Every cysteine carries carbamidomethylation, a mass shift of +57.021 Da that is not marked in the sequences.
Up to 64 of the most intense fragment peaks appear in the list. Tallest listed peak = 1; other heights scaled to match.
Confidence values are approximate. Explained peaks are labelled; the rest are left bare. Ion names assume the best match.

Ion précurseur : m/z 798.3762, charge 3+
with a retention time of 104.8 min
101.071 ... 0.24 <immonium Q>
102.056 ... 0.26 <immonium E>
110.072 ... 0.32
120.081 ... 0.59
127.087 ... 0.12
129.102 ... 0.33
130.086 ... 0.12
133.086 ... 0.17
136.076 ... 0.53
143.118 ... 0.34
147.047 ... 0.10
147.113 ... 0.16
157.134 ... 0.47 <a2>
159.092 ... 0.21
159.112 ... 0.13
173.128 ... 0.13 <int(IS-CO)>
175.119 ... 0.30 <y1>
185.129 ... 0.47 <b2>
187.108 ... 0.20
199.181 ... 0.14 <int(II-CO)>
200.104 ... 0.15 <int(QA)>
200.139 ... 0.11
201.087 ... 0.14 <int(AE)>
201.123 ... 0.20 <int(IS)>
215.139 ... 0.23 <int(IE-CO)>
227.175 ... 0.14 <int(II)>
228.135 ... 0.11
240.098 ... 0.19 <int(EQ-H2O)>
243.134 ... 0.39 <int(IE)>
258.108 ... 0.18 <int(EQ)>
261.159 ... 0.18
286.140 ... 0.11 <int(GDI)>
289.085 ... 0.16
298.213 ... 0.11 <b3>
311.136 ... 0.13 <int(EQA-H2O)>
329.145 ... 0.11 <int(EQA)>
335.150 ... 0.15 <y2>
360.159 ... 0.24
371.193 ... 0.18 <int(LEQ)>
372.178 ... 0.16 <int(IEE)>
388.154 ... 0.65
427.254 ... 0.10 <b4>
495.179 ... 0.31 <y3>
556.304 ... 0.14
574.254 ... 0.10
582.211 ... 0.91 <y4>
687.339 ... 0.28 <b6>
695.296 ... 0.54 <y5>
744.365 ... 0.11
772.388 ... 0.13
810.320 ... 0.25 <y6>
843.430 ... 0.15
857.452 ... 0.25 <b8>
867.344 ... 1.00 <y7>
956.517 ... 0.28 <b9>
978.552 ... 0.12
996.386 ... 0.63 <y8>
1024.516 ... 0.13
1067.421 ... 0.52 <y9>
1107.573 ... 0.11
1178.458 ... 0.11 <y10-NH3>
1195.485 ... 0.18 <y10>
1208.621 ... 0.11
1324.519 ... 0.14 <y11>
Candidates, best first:
1) AIIEEMLGVLEQAEGDISCCR [0.99]
Calculated monoisotopic mass: 2392.1073 Da
Backbone bonds with an ion: 17 of 20
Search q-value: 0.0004
Neutral mass: 2392.107 Da
Order taken from the database: A1-I2, E5-M6, L7-G8

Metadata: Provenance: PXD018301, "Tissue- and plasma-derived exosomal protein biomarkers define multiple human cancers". Species in the dataset: Homo sapiens and Mus musculus. The digesting enzyme was trypsin. Ions fragmented via HCD.